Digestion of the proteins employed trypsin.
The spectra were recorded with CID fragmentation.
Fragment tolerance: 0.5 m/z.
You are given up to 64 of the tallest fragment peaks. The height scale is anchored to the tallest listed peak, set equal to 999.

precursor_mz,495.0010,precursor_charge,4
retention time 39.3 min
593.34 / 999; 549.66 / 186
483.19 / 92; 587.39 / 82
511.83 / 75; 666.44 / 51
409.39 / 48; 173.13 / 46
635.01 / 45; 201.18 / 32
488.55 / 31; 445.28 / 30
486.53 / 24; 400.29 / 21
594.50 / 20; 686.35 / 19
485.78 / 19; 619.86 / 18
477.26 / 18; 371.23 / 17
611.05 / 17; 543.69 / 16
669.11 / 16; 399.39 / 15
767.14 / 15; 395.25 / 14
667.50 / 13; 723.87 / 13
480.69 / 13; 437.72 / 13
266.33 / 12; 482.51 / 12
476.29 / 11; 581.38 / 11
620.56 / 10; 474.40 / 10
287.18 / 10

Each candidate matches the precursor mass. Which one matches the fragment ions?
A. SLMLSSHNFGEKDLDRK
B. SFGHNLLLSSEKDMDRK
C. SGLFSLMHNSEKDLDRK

Candidate A. Count the b and y ions that match: 13 for A, 6 for B and 6 for C.

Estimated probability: 99%
Ion assignments:
  173.13 a2
  201.18 b2
  400.29 y3-H2O
  445.28 b4
  483.19 b13+++
  511.83 y13+++
  549.66 y14+++
  587.39 y15-H2O+++ or y15-NH3+++
  593.34 y15+++ or b11-H2O++
  666.44 b12++